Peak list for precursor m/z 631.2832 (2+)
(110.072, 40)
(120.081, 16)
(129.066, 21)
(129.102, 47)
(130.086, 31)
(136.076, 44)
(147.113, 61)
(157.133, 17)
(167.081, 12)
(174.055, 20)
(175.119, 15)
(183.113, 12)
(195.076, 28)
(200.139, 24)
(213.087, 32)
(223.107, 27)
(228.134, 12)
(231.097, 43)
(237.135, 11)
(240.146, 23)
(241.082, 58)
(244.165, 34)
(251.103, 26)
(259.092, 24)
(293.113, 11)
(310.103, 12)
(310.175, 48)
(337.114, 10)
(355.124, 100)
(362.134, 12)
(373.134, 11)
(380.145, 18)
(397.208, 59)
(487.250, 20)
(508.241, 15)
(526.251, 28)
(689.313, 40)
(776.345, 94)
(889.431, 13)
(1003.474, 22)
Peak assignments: 147.113 y1 | 310.175 y2 | 397.208 y3 | 526.251 y4 | 689.313 y5 | 776.345 y6 | 889.431 y7 | 1003.474 y8 | 259.092 b2 | 373.134 b3 | 129.102 y1-18 | 130.086 y1-17 | 508.241 y4-18 | 241.082 b2-18 | 355.124 b3-18 | 231.097 a2 | 200.139 internal NL-28 | 223.107 internal SY-28 | 228.134 internal NL | 251.103 internal SY | 293.113 internal YE | 362.134 internal SYE-18 | 380.145 internal SYE | 136.076 immonium Y
Peptide call: EENLSYESYK (99%)
Formula: C55H80N12O22 | Monoisotopic mass: 1260.5510 Da | Error: +0.7 ppm | Bond coverage: 8 of 9 | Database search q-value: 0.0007 | Order not fixed by the main ion series: none

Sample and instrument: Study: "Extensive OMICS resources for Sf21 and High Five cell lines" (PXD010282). The study's record names Spodoptera frugiperda and Trichoplusia ni. Protein digestion was performed with trypsin. Multiply charged fragments may be listed at their singly charged m/z, since the data were charge-deconvoluted.